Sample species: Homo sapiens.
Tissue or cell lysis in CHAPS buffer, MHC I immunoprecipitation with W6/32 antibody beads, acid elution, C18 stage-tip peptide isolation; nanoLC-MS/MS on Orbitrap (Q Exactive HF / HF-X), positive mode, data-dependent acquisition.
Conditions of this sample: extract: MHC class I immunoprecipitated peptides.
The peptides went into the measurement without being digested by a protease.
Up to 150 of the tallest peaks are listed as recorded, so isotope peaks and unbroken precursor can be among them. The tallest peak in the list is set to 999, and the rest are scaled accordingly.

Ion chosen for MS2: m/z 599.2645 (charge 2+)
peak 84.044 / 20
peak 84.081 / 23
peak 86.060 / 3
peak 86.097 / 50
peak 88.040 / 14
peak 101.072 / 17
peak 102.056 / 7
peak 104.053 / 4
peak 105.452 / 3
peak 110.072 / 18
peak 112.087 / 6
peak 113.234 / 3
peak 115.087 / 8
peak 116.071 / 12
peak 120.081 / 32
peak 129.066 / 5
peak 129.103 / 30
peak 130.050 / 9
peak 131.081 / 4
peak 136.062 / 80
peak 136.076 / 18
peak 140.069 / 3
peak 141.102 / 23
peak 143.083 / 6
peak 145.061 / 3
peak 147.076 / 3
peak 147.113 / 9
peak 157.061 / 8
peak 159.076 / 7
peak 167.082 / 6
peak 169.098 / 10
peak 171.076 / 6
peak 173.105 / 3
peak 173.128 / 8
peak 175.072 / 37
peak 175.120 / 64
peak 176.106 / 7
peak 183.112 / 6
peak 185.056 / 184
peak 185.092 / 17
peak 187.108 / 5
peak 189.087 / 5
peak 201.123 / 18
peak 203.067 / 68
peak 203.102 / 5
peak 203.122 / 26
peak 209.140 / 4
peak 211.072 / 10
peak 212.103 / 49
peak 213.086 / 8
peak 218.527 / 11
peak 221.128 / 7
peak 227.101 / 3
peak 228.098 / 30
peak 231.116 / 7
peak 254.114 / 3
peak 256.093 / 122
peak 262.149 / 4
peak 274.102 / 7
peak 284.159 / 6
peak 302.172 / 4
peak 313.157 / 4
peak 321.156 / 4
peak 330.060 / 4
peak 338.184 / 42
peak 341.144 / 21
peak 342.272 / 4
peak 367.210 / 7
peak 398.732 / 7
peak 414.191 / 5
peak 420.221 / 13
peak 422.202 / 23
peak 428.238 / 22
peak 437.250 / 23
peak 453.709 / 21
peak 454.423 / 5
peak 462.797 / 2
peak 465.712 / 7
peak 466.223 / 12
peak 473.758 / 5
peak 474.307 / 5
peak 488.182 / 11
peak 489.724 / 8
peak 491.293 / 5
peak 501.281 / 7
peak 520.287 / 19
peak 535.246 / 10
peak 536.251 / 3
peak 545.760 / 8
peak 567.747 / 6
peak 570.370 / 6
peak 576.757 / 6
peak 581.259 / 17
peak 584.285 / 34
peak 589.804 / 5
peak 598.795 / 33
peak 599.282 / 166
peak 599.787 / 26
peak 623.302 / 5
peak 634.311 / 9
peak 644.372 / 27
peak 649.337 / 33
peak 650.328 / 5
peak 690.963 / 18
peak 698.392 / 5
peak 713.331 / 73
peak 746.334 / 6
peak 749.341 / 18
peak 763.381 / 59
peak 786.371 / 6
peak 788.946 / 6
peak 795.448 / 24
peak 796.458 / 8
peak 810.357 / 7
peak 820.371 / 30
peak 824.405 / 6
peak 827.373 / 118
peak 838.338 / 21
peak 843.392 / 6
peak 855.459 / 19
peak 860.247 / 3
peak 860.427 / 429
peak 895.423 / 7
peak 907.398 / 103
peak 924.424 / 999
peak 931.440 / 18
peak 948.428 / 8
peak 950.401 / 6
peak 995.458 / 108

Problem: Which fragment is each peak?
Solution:
ion	m/z
y1 +R	175.120
y2 +Y	338.184
y3 +V	437.250
y4 +M(ox)	584.285
y5 +E	713.331
y6 +N	827.373
y6^2	414.191
y7 +P	924.424
y8 +A	995.458
b2 +DS	203.067
b3 +A	274.102
y2-NH3	321.156
y3-NH3	420.221
y4-CH4SO	520.287
y5-CH4SO	649.337
y6-NH3	810.357
y7-CH4SO	860.427
y7-NH3	907.398
y7-H2O^2	453.709
y8-NH3^2	489.724
b2-H2O	185.056
b3-H2O	256.093
a1	88.040
a2	175.072
int. SA-CO	131.081
int. AP-CO	141.102
int. SA	159.076
int. AP	169.098
int. PN	212.103
int. PNE	341.144
int. PNEM(ox)	488.182
imm E-H2O	84.044
imm E	102.056
imm M	104.053
imm R-NH3	112.087
imm Y	136.076

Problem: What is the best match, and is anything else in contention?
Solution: DSAPNEM(ox)VYR 0.99

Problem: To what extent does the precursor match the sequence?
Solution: The m/z calculates to 599.2639, so the error is +1.1 ppm.